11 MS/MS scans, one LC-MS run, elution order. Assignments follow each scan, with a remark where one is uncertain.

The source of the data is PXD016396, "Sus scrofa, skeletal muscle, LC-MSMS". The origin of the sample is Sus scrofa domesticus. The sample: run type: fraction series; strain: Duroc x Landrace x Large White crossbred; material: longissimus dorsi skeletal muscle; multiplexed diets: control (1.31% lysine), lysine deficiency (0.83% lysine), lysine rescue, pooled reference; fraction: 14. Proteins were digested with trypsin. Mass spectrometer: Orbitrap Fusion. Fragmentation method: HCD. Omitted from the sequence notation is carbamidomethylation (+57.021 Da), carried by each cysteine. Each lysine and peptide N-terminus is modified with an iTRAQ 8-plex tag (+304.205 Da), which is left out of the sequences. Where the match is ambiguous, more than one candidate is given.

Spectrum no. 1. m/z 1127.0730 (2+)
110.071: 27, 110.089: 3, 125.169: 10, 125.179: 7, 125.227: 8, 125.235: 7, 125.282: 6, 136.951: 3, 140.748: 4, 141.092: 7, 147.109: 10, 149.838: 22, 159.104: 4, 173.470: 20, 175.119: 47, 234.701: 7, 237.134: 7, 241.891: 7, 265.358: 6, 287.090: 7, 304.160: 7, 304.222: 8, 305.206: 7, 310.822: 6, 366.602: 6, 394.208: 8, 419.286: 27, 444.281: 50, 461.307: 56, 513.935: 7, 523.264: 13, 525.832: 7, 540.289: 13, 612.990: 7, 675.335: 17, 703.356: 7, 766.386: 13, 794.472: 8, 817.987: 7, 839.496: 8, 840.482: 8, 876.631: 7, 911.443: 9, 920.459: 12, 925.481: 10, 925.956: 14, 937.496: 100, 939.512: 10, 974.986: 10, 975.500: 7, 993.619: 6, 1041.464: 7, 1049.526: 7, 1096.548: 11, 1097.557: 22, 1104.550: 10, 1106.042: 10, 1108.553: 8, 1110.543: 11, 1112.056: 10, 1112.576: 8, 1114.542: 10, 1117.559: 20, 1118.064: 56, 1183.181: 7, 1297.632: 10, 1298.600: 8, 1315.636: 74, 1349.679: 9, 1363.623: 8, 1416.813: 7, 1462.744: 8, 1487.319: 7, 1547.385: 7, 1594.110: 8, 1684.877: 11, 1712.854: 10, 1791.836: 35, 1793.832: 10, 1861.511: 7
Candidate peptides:
- RPTYDGGSPNLSYHVER as its M+1 isotope | near certain
Matched peaks: 937.496 b5 | 1315.636 y12 | 1118.064 prec-NH3++ | 461.307 b1 | 175.119 y1 | 1791.836 y16 | 110.071 imm H | 1097.557 y9-NH3 | 1117.559 prec-H2O++ | 675.335 b10++ | 540.289 y4 | 766.386 b12-H2O++ | 523.264 y4-NH3 | 1096.548 y9-H2O | 1712.854 b13 | 1114.542 y9 | 1297.632 y12-H2O | 974.986 b15++ | 1349.679 b10 | 1462.744 b11 | 1298.600 y12-NH3 | 304.160 y2 | 237.134 internal-HV | 703.356 y5

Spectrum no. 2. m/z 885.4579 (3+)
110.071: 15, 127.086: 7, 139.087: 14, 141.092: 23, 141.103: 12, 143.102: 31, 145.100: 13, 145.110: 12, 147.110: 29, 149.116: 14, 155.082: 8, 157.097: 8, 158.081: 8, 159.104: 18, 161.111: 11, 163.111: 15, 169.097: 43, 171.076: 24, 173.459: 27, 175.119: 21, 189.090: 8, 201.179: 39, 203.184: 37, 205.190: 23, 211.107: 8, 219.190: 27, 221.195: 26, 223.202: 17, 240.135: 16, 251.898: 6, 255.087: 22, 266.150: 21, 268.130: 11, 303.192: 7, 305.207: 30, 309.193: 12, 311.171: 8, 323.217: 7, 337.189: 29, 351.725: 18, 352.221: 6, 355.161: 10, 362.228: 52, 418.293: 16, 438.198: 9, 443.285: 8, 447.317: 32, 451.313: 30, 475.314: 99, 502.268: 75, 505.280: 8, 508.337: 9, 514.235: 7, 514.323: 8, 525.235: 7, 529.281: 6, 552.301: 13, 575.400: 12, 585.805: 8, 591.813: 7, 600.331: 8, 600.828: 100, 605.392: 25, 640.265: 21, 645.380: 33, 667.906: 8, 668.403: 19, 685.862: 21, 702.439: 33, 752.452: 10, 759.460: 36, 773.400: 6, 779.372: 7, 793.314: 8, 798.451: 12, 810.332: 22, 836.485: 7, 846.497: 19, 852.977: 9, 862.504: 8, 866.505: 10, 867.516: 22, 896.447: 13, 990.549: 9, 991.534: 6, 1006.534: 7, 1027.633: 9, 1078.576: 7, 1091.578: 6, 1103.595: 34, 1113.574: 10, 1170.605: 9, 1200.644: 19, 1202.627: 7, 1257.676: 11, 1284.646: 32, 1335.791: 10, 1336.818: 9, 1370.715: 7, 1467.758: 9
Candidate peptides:
- GLP[+15.9949]GPP[+15.9949]GSNGNP[+15.9949]GPP[+15.9949]GSSGPPGK | likely
Matched peaks: 600.828 y10++ | 475.314 b2 | 362.228 b1 | 759.460 y5 | 1103.595 y9 | 702.439 y4 | 645.380 b4 | 447.317 a2 | 1284.646 b11 | 451.313 y1 | 605.392 y3 | 685.862 y12++ | 846.497 y6 | 1200.644 y10 | 351.725 y4++ | 552.301 y9++ | 1257.676 y11 | 268.130 internal-P[+15.9949]GP | 1113.574 b9 | 355.161 internal-PP[+15.9949]GS | 508.337 y2 | 990.549 y8 | 438.198 internal-P[+15.9949]GPP[+15.9949]G | 1170.605 b10 | 591.813 y10-H2O++ | 1370.715 y12

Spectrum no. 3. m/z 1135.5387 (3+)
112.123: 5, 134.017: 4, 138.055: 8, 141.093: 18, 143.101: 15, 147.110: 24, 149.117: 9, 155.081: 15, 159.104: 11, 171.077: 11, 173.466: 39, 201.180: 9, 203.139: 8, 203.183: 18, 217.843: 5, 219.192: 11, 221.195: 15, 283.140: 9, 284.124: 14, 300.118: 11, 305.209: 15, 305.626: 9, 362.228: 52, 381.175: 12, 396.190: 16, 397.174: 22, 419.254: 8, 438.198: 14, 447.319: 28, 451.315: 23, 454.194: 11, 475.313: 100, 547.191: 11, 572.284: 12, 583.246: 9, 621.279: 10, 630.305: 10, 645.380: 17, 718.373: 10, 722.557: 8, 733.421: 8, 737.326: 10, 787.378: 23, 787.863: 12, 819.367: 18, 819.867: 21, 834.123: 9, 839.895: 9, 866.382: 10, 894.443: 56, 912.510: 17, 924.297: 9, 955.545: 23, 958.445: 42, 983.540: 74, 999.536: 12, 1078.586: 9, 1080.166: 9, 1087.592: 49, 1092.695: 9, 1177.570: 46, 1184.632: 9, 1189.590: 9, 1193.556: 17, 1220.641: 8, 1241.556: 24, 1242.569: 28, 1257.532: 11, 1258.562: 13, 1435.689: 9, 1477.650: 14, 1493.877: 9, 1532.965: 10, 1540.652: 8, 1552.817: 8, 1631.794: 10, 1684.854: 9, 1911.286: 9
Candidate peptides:
- GLP[+15.9949]GPP[+15.9949]GAP[+15.9949]GPQGFQGPP[+15.9949]GEPGEP[+15.9949]GASGPM[+15.9949]GPR | long shot
Matched peaks: 475.313 b2 | 983.540 b8 | 894.443 y10-CH4SO | 362.228 b1 | 958.445 y10 | 1242.569 y13 13C | 447.319 a2 | 1241.556 y13 | 955.545 a8 | 819.867 y17++ 13C | 819.367 y17++ | 912.510 b7 | 645.380 b4 | 305.209 cleaved tag | 438.198 internal-P[+15.9949]GPP[+15.9949]G | 284.124 internal-GEP | 381.175 internal-P[+15.9949]GPP[+15.9949] | 300.118 internal-P[+15.9949]GE | 621.279 y13++ | 630.305 y6 | 1078.586 b9-H2O | 283.140 internal-GPQ | 1540.652 y16

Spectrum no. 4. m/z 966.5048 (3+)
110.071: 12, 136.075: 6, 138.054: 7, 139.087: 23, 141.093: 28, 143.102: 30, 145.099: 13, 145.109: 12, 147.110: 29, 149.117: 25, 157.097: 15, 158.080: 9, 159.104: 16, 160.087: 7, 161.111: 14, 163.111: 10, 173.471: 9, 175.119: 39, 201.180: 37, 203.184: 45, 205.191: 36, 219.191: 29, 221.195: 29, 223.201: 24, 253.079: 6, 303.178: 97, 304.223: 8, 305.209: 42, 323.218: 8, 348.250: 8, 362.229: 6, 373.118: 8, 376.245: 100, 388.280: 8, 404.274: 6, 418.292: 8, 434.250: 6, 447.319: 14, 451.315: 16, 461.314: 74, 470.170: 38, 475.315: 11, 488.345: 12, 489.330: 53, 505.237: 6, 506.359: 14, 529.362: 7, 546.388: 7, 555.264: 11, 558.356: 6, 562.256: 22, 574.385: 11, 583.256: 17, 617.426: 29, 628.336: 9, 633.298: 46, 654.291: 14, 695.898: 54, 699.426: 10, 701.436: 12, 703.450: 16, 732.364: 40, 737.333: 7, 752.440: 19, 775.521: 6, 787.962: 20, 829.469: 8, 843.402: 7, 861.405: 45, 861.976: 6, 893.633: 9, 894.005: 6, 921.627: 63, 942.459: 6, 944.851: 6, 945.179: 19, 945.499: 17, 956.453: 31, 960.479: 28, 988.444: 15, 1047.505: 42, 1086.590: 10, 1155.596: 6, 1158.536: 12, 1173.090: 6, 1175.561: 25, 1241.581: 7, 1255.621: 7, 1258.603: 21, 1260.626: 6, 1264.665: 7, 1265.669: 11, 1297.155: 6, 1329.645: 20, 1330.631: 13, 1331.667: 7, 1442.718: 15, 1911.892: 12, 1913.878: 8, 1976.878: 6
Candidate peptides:
- ALKPPCDLAM[+15.9949]QSVEVAGSDGAR as its M+1 isotope | near certain
Matched peaks: 376.245 b1 | 303.178 y3 | 461.314 b3++ | 921.627 b3 | 695.898 b7++ | 489.330 b2 | 633.298 y7 | 861.405 y9 | 1047.505 y11 | 732.364 y8 | 175.119 y1 | 470.170 internal-PPCD | 960.479 y10 | 1175.561 y12 | 562.256 y6 | 1258.603 y13-CH4SO | 787.962 b9++ | 1329.645 y14-CH4SO | 752.440 b8++ | 583.256 internal-PPCDL | 988.444 y19++ | 1442.718 y15-CH4SO | 654.291 internal-PPCDLA | 1158.536 y12-NH3 | 1911.892 y19-CH4SO | 893.633 a3 | 348.250 a1 | 373.118 internal-PCD | 843.402 y9-H2O | 546.388 internal-LK | 942.459 y10-H2O | 505.237 y5

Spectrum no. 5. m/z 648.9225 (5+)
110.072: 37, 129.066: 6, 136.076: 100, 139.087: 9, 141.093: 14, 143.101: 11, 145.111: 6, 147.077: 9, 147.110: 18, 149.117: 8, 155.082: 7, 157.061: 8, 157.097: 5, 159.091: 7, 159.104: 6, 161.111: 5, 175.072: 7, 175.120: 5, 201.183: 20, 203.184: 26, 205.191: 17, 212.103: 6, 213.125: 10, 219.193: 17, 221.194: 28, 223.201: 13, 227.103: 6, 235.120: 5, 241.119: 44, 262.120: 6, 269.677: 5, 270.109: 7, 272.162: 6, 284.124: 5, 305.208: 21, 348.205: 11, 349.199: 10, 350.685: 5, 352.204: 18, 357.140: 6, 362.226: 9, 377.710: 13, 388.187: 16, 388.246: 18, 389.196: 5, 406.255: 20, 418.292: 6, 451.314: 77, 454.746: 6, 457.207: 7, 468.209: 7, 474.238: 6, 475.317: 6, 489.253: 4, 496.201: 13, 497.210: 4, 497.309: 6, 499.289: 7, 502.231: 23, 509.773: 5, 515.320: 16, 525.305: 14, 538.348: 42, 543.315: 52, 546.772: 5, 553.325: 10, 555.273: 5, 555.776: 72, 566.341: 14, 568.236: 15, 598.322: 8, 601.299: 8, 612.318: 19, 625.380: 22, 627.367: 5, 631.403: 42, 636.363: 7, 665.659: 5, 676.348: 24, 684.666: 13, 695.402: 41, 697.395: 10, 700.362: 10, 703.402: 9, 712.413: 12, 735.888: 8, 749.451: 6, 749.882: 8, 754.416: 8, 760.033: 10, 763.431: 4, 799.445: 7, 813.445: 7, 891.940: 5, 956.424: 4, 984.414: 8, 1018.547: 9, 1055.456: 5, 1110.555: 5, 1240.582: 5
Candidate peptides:
- THPGGPGSDLAGFFHPDGPEYSSSSK as its M+1 isotope | near certain
Matched peaks: 136.076 imm Y | 451.314 y1 | 555.776 b9++ | 543.315 b2 | 538.348 y2 | 110.072 imm H | 676.348 b12++ | 625.380 y3 | 406.255 b1 | 612.318 b10++ | 515.320 a2 | 525.305 b2-H2O | 377.710 b5++ | 496.201 internal-PDGPE | 684.666 b18+++ | 712.413 y4 | 697.395 b4 | 760.033 b20+++ | 349.199 b4++ | 147.077 internal-SS-CO | 749.882 b13++ | 157.061 internal-SS-H2O | 754.416 b5 | 155.082 internal-PG | 175.072 internal-SS | 799.445 y5 | 270.109 internal-PDG | 129.066 internal-AG | 272.162 b2++ | 454.746 b7++ | 212.103 internal-PGG | 227.103 internal-PE | 357.140 internal-PGSD | 665.659 b17+++ | 284.124 internal-GPE | 546.772 b9-H2O++ | 1110.555 b9 | 891.940 b15++ | 269.677 y2++ | 235.120 internal-HP | 489.253 b8-H2O++ | 497.210 internal-FHPD

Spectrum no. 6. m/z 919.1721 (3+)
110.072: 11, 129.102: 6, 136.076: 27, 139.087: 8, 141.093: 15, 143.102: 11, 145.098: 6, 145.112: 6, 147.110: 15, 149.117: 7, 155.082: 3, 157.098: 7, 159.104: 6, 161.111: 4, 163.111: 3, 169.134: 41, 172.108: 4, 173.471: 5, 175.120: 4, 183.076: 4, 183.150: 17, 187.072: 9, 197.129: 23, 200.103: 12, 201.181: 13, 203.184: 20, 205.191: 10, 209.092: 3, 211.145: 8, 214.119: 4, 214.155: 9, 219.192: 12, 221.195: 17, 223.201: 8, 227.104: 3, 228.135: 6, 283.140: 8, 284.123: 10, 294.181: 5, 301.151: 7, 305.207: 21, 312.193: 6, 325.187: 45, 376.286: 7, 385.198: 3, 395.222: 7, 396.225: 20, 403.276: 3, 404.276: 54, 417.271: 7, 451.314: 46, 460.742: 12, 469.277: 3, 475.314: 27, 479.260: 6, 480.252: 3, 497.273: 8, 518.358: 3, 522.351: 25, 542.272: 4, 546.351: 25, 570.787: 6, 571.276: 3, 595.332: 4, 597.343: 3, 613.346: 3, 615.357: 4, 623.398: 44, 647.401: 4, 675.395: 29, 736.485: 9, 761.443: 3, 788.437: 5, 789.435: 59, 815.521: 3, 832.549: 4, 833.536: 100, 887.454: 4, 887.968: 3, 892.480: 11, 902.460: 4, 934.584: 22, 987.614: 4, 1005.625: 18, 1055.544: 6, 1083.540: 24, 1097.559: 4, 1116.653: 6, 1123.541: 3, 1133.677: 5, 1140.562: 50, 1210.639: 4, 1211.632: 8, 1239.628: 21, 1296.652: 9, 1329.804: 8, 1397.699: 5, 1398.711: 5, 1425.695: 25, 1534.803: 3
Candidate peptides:
- VAAENMYGVGEPVQATPITAK as its M+1 isotope | near certain
Matched peaks: 833.536 y5 | 789.435 b5 | 404.276 b1 | 1140.562 b8 | 451.314 y1 | 325.187 internal-PVQ | 623.398 y3 | 169.134 internal-PV-CO | 675.395 b4 | 475.314 b2 | 136.076 imm Y | 1425.695 b11 | 522.351 y2 | 546.351 b3 | 1083.540 b7 | 197.129 internal-PV | 934.584 y6 | 1239.628 b9 | 396.225 internal-PVQA | 1005.625 y7 | 183.150 internal-PI-CO | 200.103 internal-QA | 284.123 internal-GEP | 1296.652 b10 | 736.485 y4 | 187.072 internal-GE | 211.145 internal-PI | 1329.804 y10 | 283.140 internal-QAT-H2O | 1211.632 a9 | 157.098 internal-GV | 376.286 a1 | 417.271 y5++ | 301.151 internal-QAT | 129.102 internal-GV-CO | 1055.544 a7 | 1116.653 y8-NH3 | 312.193 internal-TPI | 228.135 internal-VQ | 1133.677 y8 | 294.181 internal-TPI-H2O | 1398.711 a11 13C | 1397.699 a11 | 902.460 b6-H2O | 214.119 internal-GVG | 987.614 y7-H2O | 647.401 a4 | 172.108 internal-QA-CO | 518.358 a3 | 1123.541 b8-NH3 | 761.443 a5 | 227.104 internal-EP | 815.521 y5-H2O | 209.092 internal-EP-H2O

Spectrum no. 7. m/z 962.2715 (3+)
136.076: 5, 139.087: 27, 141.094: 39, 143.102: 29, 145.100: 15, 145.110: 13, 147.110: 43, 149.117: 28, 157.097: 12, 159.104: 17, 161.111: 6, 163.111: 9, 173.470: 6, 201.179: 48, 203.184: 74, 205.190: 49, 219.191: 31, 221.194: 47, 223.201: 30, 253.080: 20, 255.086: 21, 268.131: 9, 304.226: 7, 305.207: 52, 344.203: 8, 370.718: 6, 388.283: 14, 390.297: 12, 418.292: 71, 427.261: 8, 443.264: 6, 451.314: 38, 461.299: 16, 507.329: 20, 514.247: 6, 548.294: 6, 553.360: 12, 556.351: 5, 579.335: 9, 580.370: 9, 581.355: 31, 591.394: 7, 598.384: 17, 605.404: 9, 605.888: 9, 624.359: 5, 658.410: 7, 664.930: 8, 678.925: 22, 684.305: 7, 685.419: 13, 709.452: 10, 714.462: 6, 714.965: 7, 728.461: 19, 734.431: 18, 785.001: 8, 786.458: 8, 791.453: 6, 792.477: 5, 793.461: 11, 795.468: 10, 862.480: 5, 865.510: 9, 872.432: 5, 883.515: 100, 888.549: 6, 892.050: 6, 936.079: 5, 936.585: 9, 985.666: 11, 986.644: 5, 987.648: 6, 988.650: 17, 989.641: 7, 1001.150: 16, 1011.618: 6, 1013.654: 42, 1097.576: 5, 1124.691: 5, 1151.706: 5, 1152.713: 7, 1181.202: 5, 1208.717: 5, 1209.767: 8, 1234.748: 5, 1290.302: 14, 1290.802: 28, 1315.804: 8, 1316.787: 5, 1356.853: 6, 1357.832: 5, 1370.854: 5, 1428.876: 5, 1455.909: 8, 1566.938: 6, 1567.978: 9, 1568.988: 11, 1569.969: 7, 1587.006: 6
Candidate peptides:
- LYKPVFVLKPTSFK as its M+1 isotope | near certain
Matched peaks: 883.515 y5 | 418.292 b1 | 1013.654 b3 | 451.314 y1 | 581.355 b2 | 678.925 b6++ | 507.329 b3++ | 728.461 b7++ | 988.650 internal-PVFVLK | 598.384 y2 | 1001.150 b9++ | 685.419 y3 | 390.297 a1 | 553.360 a2 | 1568.988 b8 | 985.666 a3 | 865.510 y5-H2O | 580.370 y2-H2O | 936.585 y11++ 13C | 786.458 y4 | 1315.804 y6 | 1209.767 b5 | 1455.909 b7 | 785.001 b8++ | 658.410 y6++ | 714.965 y7++ | 443.264 internal-PVFV | 1356.853 b6 | 136.076 imm Y | 1208.717 b13-NH3++ | 1428.876 y7 | 936.079 y11++

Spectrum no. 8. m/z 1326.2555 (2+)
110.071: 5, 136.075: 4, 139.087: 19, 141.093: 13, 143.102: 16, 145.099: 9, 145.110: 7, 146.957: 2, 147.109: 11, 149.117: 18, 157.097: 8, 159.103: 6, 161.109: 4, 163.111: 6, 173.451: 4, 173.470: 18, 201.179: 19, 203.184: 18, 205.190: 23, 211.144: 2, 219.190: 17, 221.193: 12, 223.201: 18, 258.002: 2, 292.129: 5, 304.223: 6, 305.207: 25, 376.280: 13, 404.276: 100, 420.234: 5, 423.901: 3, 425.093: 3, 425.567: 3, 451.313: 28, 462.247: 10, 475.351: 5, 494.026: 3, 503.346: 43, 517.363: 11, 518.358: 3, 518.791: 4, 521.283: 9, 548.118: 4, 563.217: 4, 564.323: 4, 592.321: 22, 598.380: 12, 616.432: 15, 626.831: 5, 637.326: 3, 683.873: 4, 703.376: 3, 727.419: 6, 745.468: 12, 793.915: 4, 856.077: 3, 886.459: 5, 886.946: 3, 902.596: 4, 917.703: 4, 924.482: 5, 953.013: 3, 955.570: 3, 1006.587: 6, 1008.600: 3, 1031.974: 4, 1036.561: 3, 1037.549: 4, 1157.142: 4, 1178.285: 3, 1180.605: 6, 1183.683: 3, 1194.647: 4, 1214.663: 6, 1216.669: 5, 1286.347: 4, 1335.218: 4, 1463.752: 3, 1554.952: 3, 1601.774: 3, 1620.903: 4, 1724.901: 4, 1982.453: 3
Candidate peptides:
- VVIEFNKDQLEEFK as its M+1 isotope | very likely
- VVIEFNKDQ[+0.9840]LEEFK | long shot
Either deamidation, or the instrument picked a heavier isotope.
Matched peaks, taking the likeliest candidate: 404.276 b1 | 503.346 b2 | 451.313 y1 | 305.207 cleaved tag | 616.432 b3 | 376.280 a1 | 598.380 y2 | 745.468 b4 | 1006.587 b6 | 727.419 y3 | 475.351 a2

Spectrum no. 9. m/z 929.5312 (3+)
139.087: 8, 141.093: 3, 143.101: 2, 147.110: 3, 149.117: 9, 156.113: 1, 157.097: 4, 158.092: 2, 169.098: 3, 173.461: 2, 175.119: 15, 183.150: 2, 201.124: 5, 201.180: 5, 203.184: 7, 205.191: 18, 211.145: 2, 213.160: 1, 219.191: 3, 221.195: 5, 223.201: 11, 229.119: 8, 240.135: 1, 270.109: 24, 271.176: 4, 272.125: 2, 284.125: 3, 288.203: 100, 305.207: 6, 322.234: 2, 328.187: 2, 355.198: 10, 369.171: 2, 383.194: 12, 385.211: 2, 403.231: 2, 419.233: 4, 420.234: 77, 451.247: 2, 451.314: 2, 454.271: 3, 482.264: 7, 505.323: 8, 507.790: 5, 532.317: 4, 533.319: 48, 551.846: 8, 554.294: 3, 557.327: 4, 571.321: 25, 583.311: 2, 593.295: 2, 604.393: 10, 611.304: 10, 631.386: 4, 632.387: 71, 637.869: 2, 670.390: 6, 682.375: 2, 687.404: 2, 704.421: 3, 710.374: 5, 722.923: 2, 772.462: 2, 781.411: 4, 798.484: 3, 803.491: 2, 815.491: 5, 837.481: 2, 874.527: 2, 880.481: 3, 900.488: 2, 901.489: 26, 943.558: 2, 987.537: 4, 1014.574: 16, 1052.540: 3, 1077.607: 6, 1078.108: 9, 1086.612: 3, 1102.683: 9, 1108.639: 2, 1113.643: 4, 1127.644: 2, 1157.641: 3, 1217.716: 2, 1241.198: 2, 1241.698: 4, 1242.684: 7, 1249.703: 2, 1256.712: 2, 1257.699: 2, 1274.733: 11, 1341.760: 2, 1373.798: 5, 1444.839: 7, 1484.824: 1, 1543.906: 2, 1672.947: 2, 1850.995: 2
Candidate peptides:
- DIVPGDIVEVAVGDKVPADLR as its M+1 isotope | toss-up
- DIVPGDIVEVAVGDKVPADIR as its M+1 isotope | toss-up
These differ only by I and L, which have the same mass.
Matched peaks, taking the likeliest candidate: 288.203 y2 | 420.234 b1 | 632.387 b3 | 533.319 b2 | 901.489 b6 | 571.321 y5 | 270.109 internal-PGD | 1014.574 b7 | 175.119 y1 | 383.194 internal-PGDI | 1274.733 y9 | 604.393 a3 | 611.304 internal-PGDIVE | 1078.108 y18++ 13C | 1102.683 y7 | 229.119 internal-DI | 505.323 a2 | 551.846 y7++ | 1242.684 b9 | 1444.839 y11 | 1077.607 y18++ | 670.390 y6 | 201.124 internal-DI-CO | 1373.798 y10 | 1241.698 b19-NH3++ 13C | 157.097 internal-VG | 1113.643 b8 | 271.176 y2-NH3 | 704.421 internal-VGDK | 284.125 internal-PAD | 554.294 y5-NH3 | 169.098 internal-PA | 722.923 y11++ | 1217.716 y8 | 1543.906 y12 | 637.869 y9++ | 772.462 y12++ | 1672.947 y13 | 328.187 internal-DIV | 687.404 y10++ | 403.231 y3 | 1241.198 b19-NH3++ | 272.125 internal-VGD | 1341.760 b10 | 1249.703 b19++ | 1257.699 y9-NH3 | 158.092 y1-NH3 | 1256.712 y9-H2O | 213.160 internal-IV

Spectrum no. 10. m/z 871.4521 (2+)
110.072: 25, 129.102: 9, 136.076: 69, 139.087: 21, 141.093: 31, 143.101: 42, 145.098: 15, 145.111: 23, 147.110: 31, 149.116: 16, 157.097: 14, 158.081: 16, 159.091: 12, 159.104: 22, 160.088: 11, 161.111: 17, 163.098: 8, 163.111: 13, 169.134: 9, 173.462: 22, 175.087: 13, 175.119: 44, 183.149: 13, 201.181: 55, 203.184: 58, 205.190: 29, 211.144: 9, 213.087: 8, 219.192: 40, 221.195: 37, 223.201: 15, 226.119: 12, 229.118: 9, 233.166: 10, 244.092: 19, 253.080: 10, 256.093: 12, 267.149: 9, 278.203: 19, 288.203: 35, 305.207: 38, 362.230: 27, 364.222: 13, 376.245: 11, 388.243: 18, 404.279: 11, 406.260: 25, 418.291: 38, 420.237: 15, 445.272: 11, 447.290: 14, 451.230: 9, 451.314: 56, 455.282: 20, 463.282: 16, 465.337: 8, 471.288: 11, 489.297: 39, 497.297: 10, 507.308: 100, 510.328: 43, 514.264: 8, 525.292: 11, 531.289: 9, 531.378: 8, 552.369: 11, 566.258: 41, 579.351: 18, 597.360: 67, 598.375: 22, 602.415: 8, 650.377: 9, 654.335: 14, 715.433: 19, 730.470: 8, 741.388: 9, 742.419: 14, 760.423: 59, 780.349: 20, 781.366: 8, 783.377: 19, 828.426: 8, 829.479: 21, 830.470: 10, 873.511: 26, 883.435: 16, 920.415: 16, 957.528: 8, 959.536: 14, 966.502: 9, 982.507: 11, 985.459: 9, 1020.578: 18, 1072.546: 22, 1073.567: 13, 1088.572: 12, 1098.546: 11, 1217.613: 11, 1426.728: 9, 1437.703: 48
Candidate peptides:
- GYEEW[+15.9949]LLNEIR | very likely
Matched peaks: 136.076 imm Y | 1437.703 b9-NH3 | 175.119 y1 | 288.203 y2 | 362.230 b1 | 783.377 b4 | 959.536 y7 | 654.335 b3 | 159.091 imm W | 1088.572 y8 | 525.292 b2 | 1217.613 y9 | 1098.546 b6 | 497.297 a2 | 531.289 y4 | 985.459 b5 | 514.264 y4-NH3

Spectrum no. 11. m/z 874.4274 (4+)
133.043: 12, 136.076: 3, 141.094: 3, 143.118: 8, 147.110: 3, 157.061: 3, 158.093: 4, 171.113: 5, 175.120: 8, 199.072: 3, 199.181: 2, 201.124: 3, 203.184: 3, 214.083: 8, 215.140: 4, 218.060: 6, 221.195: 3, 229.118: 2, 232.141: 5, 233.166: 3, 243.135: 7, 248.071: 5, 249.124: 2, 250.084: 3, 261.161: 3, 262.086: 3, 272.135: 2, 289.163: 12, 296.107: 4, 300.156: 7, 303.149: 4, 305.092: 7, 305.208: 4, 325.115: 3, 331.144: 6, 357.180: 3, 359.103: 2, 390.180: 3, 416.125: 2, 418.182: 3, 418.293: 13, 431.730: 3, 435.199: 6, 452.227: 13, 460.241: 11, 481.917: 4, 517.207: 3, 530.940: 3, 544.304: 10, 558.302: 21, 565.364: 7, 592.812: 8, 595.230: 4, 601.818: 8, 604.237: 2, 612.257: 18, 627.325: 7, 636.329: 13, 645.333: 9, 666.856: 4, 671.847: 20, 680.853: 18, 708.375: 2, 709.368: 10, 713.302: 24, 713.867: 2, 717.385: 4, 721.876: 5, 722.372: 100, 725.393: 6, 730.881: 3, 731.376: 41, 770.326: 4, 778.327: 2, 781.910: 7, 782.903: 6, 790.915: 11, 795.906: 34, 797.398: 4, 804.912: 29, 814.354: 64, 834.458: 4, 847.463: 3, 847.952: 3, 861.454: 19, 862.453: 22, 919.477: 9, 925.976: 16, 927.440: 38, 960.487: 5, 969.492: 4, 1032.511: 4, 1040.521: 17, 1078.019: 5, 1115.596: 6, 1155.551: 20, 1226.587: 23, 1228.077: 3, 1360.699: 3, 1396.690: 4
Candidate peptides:
- LFCHGPVSSATFLESCGIADLITTCYGGR as its M+1 isotope | near certain
Matched peaks: 722.372 b11-H2O++ | 814.354 y7 | 731.376 b11++ | 927.440 y8 | 795.906 b12-H2O++ | 804.912 b12++ | 713.302 y6 | 1226.587 y11 | 862.453 b4 | 558.302 b7++ | 1155.551 y10 | 671.847 b10-H2O++ | 861.454 b13++ | 680.853 b10++ | 612.257 y5 | 1040.521 y9 | 925.976 b14++ | 452.227 y4 | 418.293 b1 | 636.329 b9-H2O++ | 289.163 y3 | 133.043 imm C(cam) | 460.241 b5++ | 919.477 b5 | 645.333 b9++ | 592.812 b8-H2O++ | 175.120 y1 | 143.118 internal-GI-CO | 601.818 b8++ | 300.156 internal-IAD | 305.092 internal-SCG | 243.135 internal-LE | 565.364 b2 | 725.393 b3 | 218.060 internal-CG | 1115.596 b7 | 331.144 internal-CGI | 435.199 y4-NH3 | 1078.019 b17++ | 232.141 y2 | 171.113 internal-GI | 960.487 b15-H2O++ | 248.071 internal-SC | 969.492 b15++ | 1396.690 y13 | 158.093 y1-NH3 | 595.230 y5-NH3 | 215.140 internal-IT | 834.458 a4 | 136.076 imm Y | 233.166 internal-FL-CO | 261.161 internal-FL | 201.124 internal-DL-CO | 357.180 internal-GIAD | 431.730 b4++ | 262.086 internal-TC | 1360.699 b10 | 272.135 y3-NH3 | 229.118 internal-DL | 249.124 internal-TF